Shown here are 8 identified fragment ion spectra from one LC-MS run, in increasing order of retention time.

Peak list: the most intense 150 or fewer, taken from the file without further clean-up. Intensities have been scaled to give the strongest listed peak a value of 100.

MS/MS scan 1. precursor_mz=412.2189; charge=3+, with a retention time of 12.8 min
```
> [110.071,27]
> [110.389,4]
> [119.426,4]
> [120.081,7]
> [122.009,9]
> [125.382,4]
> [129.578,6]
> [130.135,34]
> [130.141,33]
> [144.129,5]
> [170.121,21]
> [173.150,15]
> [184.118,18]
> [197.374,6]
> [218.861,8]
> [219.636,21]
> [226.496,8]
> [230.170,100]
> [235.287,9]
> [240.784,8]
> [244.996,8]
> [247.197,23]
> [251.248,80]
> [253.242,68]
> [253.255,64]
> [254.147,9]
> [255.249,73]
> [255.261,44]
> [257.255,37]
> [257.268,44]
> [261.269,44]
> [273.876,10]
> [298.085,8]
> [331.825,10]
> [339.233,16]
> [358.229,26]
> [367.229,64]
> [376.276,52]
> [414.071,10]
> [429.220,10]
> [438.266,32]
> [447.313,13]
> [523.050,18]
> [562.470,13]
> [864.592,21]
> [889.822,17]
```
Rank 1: [+229.1629]-HAC[+45.9877]SNAK[+229.1629] - 0.90
Peak assignments: y1 at 376.276; y2 at 447.313; b1 at 367.229; b1^2 at 184.118; b2 at 438.266; b2^2 at 219.636; a1 at 339.233; immonium H at 110.071; cleaved tag at 230.170; reporter ion at 130.135; reporter ion at 130.141

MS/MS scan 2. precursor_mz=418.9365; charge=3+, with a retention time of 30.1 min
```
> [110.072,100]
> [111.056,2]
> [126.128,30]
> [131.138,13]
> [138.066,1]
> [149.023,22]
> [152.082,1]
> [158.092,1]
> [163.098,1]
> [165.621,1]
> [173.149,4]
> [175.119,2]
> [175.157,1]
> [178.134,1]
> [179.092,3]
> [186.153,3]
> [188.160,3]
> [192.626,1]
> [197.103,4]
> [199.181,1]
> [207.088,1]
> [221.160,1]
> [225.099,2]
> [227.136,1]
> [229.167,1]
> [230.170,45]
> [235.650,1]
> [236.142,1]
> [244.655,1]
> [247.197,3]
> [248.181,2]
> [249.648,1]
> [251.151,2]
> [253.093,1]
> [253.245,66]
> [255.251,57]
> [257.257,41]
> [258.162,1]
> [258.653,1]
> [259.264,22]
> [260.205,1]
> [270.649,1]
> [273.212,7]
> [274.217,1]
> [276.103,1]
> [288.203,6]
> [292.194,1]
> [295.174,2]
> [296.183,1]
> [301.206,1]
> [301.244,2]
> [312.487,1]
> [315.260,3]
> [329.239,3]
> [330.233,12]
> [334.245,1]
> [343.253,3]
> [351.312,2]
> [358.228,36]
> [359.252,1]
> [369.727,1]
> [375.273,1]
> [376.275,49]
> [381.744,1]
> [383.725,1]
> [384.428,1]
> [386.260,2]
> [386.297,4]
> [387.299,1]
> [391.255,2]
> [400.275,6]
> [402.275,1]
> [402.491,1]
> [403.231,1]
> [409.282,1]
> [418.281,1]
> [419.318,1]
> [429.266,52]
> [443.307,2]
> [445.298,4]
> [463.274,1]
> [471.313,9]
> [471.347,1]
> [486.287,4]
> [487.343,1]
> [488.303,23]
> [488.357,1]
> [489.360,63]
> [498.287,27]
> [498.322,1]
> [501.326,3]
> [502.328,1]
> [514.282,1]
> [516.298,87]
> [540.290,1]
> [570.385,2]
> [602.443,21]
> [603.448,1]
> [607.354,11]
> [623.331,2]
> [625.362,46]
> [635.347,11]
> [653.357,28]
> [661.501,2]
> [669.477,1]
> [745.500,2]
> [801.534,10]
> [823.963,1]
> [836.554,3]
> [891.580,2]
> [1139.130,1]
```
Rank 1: (tmt)-QASHLLK(tmt) - 0.99
PTMs: a TMT 6/10/11-plex tag on the N-terminus and a TMT 6/10/11-plex tag on K7; Formula: C51[13C]8H101N13[15N]2O14; Calculated monoisotopic mass: 1253.7862 Da; Mass error: +1.2 ppm; Bond coverage: 6 of 6
Peak assignments: y1 at 376.275; y2 at 489.360; y3 at 602.443; b1 at 358.228; b2 at 429.266; b3 at 516.298; b4 at 653.357; b5^2 at 383.725; y1-17 at 359.252; y2-18 at 471.347; b3-18 at 498.287; b4-18 at 635.347; a1 at 330.233; a3 at 488.303; a4 at 625.362; int SH-28 at 197.103; int SH-18 at 207.088; int SH at 225.099; int HL at 251.151; immonium H at 110.072; cleaved tag at 230.170; reporter ion at 126.128; reporter ion at 131.138; y3 13C at 603.448
Likely also present: (tmt)-VAAVM(ox)HDLR [z=3] - y1 at 175.119; y2 at 288.203; b2 at 400.275; y3 at 403.231; b3 at 471.313; y4 at 540.290; b4 at 570.385

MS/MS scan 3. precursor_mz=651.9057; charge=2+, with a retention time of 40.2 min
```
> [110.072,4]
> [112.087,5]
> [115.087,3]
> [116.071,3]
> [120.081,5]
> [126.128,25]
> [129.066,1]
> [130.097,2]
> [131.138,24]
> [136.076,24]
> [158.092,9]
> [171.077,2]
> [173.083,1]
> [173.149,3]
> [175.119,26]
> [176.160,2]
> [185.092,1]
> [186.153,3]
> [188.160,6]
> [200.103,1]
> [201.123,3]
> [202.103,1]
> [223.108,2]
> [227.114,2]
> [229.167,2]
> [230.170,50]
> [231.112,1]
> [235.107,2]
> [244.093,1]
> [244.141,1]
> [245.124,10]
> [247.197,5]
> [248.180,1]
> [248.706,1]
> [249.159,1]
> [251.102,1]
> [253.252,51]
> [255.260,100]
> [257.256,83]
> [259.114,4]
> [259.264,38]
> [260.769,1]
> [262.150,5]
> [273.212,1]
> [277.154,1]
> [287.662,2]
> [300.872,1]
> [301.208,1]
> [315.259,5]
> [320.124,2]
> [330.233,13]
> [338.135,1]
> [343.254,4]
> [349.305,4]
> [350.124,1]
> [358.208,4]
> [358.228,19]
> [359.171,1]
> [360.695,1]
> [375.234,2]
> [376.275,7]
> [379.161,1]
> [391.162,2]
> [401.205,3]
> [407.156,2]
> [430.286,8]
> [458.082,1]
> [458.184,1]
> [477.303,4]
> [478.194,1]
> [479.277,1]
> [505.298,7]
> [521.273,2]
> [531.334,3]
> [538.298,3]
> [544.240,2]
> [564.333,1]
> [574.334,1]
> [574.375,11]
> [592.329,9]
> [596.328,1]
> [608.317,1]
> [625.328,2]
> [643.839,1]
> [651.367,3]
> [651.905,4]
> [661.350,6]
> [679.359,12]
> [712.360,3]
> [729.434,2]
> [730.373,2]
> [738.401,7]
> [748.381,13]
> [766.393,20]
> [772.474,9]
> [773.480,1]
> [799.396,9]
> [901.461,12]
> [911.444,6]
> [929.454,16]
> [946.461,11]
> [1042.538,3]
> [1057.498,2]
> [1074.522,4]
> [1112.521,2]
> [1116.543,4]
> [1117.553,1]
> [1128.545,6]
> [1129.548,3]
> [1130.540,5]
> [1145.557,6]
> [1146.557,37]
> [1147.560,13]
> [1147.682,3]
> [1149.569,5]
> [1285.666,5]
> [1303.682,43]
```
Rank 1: (tmt)-ISTPTPTK(tmt) - 0.85
PTMs: a TMT 6/10/11-plex tag on the N-terminus and a TMT 6/10/11-plex tag on K8; Formula: C53[13C]8H105N11[15N]2O17; Calculated monoisotopic mass: 1301.7960 Da; Mass error: +0.6 ppm; Bond coverage: 5 of 7
Peak assignments: y1 at 376.275; y3 at 574.375; y5 at 772.474; b1 at 343.254; b2 at 430.286; b3 at 531.334; b5 at 729.434; a1 at 315.259; p^2 at 651.905; cleaved tag at 230.170; reporter ion at 126.128; reporter ion at 131.138; y5 13C at 773.480
Likely also present: (tmt)-QFSSSYLSR [z=2] - y1 at 175.119; y2 at 262.150; y3 at 375.234; b2 at 505.298; y4 at 538.298; b3 at 592.329; y5 at 625.328; b4 at 679.359; y6 at 712.360; b5 at 766.393; y7 at 799.396; b6 at 929.454; y8 at 946.461; b7 at 1042.538

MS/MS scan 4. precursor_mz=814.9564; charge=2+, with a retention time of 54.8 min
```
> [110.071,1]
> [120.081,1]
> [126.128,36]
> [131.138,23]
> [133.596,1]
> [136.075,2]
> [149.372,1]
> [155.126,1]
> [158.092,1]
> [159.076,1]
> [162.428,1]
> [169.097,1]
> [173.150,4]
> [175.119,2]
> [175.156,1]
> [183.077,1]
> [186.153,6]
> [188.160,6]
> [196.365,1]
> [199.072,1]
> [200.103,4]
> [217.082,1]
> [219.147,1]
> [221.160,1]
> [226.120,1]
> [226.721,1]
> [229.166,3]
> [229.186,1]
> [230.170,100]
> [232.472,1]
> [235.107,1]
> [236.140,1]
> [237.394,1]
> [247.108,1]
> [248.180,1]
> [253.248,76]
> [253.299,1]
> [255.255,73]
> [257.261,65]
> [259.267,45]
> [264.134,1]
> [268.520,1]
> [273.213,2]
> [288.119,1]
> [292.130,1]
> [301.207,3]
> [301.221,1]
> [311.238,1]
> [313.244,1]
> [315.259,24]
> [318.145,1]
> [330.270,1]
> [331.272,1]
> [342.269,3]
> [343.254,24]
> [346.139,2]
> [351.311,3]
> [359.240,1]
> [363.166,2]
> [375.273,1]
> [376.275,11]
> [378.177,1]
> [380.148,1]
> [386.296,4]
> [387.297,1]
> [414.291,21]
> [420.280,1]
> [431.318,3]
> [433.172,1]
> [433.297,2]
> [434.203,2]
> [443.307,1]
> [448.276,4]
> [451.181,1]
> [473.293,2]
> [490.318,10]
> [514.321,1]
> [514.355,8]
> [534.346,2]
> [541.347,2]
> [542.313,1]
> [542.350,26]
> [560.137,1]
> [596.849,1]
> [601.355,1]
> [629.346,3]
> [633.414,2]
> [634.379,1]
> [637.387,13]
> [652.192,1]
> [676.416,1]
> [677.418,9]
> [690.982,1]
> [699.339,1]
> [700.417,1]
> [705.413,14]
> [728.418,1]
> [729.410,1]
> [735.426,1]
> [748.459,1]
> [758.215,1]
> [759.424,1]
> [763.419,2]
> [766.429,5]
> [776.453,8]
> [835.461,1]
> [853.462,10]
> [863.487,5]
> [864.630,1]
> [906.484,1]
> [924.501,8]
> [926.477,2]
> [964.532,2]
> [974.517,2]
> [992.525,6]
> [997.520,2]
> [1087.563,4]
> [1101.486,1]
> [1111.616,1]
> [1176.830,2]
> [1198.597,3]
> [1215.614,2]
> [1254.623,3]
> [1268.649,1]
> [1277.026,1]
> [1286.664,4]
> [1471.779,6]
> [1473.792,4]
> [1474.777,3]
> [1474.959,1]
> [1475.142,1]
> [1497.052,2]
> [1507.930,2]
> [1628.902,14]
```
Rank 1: (tmt)-IAQYASEFNK(tmt) - 0.99
PTMs: a TMT 6/10/11-plex tag on the N-terminus and a TMT 6/10/11-plex tag on K10; Formula: C69[13C]8H119N15[15N]2O21; Calculated monoisotopic mass: 1627.8976 Da; Mass error: +0.4 ppm; Bond coverage: 9 of 9
Peak assignments: y1 at 376.275; y2 at 490.318; y3 at 637.387; y4 at 766.429; y5 at 853.462; y6 at 924.501; y7 at 1087.563; y8 at 1215.614; y9 at 1286.664; b1 at 343.254; b2 at 414.291; b3 at 542.350; b4 at 705.413; b5 at 776.453; b6 at 863.487; b7 at 992.525; y2-17 at 473.293; y6-18 at 906.484; y8-17 at 1198.597; y9-18 at 1268.649; b5-17 at 759.424; b7-18 at 974.517; a1 at 315.259; a2 at 386.296; a3 at 514.355; a4 at 677.418; a5 at 748.459; a7 at 964.532; p at 1628.902; int ASE at 288.119; int AQY at 363.166; int AQYA at 434.203; int YASE at 451.181; immonium F at 120.081; immonium Y at 136.075; cleaved tag at 230.170; reporter ion at 126.128; reporter ion at 131.138; a2 13C at 387.297

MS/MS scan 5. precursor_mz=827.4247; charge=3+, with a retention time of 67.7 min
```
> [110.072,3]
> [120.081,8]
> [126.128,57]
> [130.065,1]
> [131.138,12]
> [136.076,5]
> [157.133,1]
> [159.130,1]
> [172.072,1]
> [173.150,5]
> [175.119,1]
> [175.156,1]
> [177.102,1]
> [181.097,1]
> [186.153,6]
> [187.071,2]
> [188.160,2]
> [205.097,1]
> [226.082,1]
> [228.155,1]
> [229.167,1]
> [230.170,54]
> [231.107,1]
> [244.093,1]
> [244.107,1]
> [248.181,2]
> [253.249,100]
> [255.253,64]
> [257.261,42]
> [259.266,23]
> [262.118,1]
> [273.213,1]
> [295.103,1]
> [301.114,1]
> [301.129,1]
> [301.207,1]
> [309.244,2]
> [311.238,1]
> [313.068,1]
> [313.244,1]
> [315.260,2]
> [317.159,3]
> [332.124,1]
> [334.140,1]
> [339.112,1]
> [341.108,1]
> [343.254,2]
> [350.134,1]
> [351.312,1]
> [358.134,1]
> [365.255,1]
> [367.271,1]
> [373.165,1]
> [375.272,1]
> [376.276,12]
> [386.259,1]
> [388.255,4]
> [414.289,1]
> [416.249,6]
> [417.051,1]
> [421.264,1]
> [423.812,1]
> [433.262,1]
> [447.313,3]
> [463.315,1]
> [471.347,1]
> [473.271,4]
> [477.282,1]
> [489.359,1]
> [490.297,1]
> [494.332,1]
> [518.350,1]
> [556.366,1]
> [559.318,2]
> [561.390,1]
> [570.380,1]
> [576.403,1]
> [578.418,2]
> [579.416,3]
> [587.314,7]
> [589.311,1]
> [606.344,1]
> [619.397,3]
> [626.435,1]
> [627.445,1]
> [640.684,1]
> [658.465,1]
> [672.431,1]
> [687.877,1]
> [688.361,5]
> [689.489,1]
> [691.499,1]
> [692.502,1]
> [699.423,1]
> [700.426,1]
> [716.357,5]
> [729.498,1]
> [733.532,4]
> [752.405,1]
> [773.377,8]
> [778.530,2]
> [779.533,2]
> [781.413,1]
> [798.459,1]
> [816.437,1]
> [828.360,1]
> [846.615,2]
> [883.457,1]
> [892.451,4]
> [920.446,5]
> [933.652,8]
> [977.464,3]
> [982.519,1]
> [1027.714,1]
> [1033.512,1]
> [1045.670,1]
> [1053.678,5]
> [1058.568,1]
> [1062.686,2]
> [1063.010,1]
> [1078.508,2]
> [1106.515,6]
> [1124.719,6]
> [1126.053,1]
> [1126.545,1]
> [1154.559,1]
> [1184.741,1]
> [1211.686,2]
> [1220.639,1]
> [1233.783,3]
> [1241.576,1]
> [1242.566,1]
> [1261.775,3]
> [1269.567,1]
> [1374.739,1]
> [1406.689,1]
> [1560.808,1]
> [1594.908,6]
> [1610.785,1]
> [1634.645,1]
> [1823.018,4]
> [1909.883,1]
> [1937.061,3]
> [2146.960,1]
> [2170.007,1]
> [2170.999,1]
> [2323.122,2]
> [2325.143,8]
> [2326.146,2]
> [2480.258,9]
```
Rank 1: [+229.1629]-WGNEGFGEYC[+45.9877]ESLK[+229.1629]K[+229.1629] - 0.90
Peak assignments: y1 at 376.276; y2 at 733.532; y2^2 at 367.271; y3 at 846.615; y3^2 at 423.812; y4 at 933.652; y5 at 1062.686; y6 at 1211.686; y6^2 at 606.344; y7 at 1374.739; y7^2 at 687.877; y8^2 at 752.405; y9 at 1560.808; b1 at 416.249; b2 at 473.271; b3 at 587.314; b4 at 716.357; b5 at 773.377; b6 at 920.446; b7 at 977.464; b8 at 1106.515; b9 at 1269.567; b12 at 1634.645; y5-17 at 1045.670; a1 at 388.255; a3 at 559.318; a4 at 688.361; a6 at 892.451; a8 at 1078.508; a9 at 1241.576; p at 2480.258; immonium F at 120.081; immonium Y at 136.076; cleaved tag at 230.170; reporter ion at 126.128; reporter ion at 131.138

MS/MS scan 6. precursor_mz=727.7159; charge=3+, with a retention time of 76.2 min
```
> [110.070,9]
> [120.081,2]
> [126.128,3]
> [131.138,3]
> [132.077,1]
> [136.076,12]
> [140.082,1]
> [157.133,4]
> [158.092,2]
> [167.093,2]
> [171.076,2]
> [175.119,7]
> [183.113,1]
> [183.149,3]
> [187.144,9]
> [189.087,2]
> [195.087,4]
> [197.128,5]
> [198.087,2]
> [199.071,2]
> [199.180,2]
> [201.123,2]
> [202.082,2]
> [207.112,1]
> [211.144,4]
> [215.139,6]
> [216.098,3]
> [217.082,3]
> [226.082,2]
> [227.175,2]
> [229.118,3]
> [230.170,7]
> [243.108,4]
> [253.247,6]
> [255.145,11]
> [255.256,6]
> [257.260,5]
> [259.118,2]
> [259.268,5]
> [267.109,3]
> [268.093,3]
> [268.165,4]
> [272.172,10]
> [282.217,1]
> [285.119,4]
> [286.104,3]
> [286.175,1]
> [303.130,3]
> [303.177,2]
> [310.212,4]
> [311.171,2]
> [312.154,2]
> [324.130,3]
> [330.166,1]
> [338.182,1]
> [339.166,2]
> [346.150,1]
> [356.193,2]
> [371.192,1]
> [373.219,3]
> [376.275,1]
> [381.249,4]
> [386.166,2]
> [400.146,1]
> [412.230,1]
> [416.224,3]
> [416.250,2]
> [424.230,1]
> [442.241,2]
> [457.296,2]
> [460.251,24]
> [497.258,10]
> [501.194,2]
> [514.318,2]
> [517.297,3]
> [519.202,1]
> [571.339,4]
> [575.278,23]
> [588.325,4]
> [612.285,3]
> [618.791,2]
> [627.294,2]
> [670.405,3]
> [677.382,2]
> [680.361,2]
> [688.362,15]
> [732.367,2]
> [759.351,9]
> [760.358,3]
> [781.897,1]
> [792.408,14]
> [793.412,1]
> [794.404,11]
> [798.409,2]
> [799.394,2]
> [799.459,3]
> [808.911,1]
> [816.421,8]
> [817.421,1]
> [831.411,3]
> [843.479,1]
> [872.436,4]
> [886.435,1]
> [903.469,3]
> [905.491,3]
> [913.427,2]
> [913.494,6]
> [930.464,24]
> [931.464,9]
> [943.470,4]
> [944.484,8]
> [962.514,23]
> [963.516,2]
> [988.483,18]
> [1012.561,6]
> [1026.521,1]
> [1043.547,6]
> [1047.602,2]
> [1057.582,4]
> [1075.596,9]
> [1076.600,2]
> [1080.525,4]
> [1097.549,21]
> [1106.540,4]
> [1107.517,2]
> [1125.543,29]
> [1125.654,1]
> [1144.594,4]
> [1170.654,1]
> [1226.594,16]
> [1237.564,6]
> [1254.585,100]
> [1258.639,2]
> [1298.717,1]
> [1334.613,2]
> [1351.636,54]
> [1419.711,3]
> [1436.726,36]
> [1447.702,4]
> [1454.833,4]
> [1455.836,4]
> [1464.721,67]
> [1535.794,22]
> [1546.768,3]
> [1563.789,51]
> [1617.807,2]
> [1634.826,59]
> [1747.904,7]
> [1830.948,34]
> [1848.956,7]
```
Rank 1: (tmt)-LNGYDLGLYAIFDGHAGR - 0.90
PTMs: a TMT 6/10/11-plex tag on the N-terminus; Formula: C97[13C]4H150N25[15N]O28; Calculated monoisotopic mass: 2180.1217 Da; Mass error: +1.9 ppm; Bond coverage: 14 of 17
Peak assignments: y1 at 175.119; y3 at 303.177; y5 at 497.258; y6 at 612.285; y7 at 759.351; y8 at 872.436; y9 at 943.470; y10 at 1106.540; b2 at 457.296; b3 at 514.318; b4 at 677.382; b5 at 792.408; b6 at 905.491; b7 at 962.514; b8 at 1075.596; y1-17 at 158.092; y12-18 at 1258.639; b8-18 at 1057.582; a8 at 1047.602; immonium H at 110.070; immonium F at 120.081; immonium Y at 136.076; cleaved tag at 230.170; reporter ion at 126.128; reporter ion at 131.138; y7 13C at 760.358; b5 13C at 793.412; b7 13C at 963.516; b8 13C at 1076.600
Likely also present: (tmt)-NINVENVLILAGDHLYR [z=3] - y2 at 338.182; b3 at 571.339; y4 at 588.325; b4 at 670.405; y7 at 831.411; b6 at 913.494; b7 at 1012.561; y10 at 1170.654

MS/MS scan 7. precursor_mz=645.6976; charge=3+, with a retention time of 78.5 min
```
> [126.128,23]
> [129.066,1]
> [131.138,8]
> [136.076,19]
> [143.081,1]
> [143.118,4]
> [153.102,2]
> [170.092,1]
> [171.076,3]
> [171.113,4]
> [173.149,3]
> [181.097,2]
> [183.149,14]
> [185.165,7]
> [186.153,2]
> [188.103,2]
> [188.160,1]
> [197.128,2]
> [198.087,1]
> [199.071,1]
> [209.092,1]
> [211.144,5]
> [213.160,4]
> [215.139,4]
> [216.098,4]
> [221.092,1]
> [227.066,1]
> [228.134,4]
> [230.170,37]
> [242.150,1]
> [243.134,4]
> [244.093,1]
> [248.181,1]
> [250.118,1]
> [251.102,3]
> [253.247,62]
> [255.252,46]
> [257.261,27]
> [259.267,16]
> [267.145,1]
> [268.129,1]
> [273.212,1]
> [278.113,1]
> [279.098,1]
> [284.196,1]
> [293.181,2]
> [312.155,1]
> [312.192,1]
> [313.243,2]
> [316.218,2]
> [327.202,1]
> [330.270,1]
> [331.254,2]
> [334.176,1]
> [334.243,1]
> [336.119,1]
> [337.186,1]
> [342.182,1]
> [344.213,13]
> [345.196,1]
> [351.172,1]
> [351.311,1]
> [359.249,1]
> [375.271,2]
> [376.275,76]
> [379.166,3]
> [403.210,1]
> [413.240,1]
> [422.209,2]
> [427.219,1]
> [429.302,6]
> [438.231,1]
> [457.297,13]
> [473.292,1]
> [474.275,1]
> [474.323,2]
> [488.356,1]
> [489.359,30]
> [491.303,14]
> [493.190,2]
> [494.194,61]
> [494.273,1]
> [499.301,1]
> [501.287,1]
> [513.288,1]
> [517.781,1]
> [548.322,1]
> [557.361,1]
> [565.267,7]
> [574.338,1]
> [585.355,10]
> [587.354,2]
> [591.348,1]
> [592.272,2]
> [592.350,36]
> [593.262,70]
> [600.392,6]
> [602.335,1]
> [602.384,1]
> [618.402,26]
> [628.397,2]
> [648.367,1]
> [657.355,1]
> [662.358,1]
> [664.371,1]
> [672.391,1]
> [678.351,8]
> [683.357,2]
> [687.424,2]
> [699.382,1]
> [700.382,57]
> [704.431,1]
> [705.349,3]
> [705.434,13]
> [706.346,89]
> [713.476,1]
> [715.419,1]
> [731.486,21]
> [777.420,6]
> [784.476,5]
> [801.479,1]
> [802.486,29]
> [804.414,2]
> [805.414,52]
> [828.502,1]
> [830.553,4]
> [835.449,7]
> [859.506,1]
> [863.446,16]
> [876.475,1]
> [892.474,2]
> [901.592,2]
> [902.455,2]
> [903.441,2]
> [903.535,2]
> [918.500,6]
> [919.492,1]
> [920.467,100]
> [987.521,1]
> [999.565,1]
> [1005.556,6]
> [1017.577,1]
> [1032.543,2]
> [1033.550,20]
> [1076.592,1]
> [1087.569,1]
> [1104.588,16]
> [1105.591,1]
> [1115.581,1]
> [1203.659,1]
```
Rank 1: [+229.1629]-C[+45.9877]DVIVINTPLTDK[+229.1629] - 0.90
Peak assignments: y1 at 376.275; y2 at 491.303; y3 at 592.350; y4 at 705.434; y5 at 802.486; y6 at 903.535; y7 at 1017.577; b1 at 379.166; b2 at 494.194; b3 at 593.262; b4 at 706.346; b5 at 805.414; b6 at 918.500; b7 at 1032.543; y1-17 at 359.249; y2-18 at 473.292; y2-17 at 474.275; y3-18 at 574.338; y4-18 at 687.424; y4-18^2 at 344.213; y5-18 at 784.476; y7-18 at 999.565; b8-18 at 1115.581; a1 at 351.172; a3 at 565.267; a4 at 678.351; a5 at 777.420; int PL-28 at 183.149; int VI-28 at 185.165; int NT-28 at 188.103; int LT-18 at 197.128; int NT-18 at 198.087; int PL at 211.144; int VI at 213.160; int LT at 215.139; int NT at 216.098; int IN at 228.134; int TPL at 312.192; int VIN at 327.202; int TPLT at 413.240; int PLTD at 427.219; cleaved tag at 230.170; reporter ion at 126.128; reporter ion at 131.138
Likely also present: (tmt)-NIENYGLAVLEIK(tmt) [z=3] - b2 at 457.297; y2 at 489.359; y3 at 618.402; b4 at 700.382; y4 at 731.486; y5 at 830.553; b5 at 863.446; y6 at 901.592; b6 at 920.467; b7 at 1033.550; b8 at 1104.588; b9 at 1203.659

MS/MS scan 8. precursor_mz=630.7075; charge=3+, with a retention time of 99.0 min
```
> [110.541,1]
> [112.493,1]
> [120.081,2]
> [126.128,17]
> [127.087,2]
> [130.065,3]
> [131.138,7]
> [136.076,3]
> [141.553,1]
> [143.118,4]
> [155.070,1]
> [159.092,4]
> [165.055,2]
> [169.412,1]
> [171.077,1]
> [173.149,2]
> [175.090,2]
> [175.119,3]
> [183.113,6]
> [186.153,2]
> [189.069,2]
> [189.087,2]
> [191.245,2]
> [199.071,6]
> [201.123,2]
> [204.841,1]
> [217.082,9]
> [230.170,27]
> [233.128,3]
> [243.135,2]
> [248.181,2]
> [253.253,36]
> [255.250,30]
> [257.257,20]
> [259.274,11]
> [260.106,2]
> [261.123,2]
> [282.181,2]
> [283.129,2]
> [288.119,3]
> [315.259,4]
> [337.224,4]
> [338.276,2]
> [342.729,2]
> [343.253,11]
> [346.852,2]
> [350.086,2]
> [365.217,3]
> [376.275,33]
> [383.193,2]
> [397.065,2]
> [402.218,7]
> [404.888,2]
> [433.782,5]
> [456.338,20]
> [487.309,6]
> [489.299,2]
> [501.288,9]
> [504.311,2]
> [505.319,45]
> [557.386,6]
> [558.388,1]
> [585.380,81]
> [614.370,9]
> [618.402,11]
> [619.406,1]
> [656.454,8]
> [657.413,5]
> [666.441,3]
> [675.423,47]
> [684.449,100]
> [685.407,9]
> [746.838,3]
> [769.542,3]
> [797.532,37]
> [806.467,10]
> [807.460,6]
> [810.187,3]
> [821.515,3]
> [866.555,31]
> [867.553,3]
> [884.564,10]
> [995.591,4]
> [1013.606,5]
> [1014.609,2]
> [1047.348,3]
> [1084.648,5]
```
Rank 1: (tmt)-LLEVLSEAMGLEK(tmt) - 0.99
PTMs: a TMT 6/10/11-plex tag on the N-terminus and a TMT 6/10/11-plex tag on K13; Formula: C79[13C]8H150N16[15N]2O25S; Calculated monoisotopic mass: 1889.0949 Da; Mass error: +3.0 ppm; Bond coverage: 12 of 12
Peak assignments: y1 at 376.275; y2 at 505.319; y3 at 618.402; y4 at 675.423; y5 at 806.467; b1 at 343.253; b2 at 456.338; b3 at 585.380; b4 at 684.449; b5 at 797.532; b6 at 884.564; b7 at 1013.606; b8 at 1084.648; y2-18 at 487.309; y4-18 at 657.413; b4-18 at 666.441; b6-18 at 866.555; b7-18 at 995.591; a1 at 315.259; a3 at 557.386; a4 at 656.454; a5 at 769.542; int LS-18 at 183.113; int MG at 189.069; int SE-28 at 189.087; int SE-18 at 199.071; int LS at 201.123; int SE at 217.082; int LE at 243.135; int AMG at 260.106; int SEA at 288.119; cleaved tag at 230.170; reporter ion at 126.128; reporter ion at 131.138; a3 13C at 558.388; y3 13C at 619.406; b6-18 13C at 867.553; b7 13C at 1014.609

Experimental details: The sample under study is from Lathyrus oleraceus subsp. oleraceus. Conditions of this sample: material: seed protein isolate. Protein cleavage by trypsin. MS/MS acquired on Q Exactive.